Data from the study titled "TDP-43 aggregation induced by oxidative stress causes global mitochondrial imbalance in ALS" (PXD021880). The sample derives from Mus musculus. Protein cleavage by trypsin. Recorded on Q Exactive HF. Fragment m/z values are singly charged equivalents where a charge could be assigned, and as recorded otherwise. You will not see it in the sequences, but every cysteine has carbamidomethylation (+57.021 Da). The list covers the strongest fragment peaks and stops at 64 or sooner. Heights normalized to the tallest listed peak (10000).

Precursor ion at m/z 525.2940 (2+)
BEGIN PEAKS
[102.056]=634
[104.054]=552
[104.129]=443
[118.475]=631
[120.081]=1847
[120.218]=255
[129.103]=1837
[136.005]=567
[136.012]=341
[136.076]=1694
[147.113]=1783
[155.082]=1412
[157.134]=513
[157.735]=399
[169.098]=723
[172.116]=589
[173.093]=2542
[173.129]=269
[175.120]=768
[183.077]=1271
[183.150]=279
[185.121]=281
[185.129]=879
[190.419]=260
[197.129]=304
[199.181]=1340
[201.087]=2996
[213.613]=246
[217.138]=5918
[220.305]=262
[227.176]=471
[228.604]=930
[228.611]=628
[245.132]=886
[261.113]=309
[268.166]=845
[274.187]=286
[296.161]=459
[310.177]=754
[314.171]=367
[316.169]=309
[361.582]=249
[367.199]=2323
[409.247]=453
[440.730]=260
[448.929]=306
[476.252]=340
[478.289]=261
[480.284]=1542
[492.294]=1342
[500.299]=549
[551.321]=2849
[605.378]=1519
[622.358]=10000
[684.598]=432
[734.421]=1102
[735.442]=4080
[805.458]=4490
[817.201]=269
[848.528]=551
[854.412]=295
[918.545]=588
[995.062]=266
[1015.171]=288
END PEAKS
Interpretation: MLAELGFIR (prob. 99%)
Formula: C48H80N12O12S; Monoisotopic mass: 1048.5739 Da; Mass error: -0.5 ppm; Cleavages seen: 6 of 8; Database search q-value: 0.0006; Protein's organism: Mus musculus
Annotation:
102.056	imm(E)
104.054	imm(M)
120.081	imm(F)
175.120	y1
217.138	a2
245.132	b2
296.161	internal LAE-H2O
314.171	internal LAE
316.169	b3
492.294	y4
605.378	y5
734.421	y6
805.458	y7
918.545	y8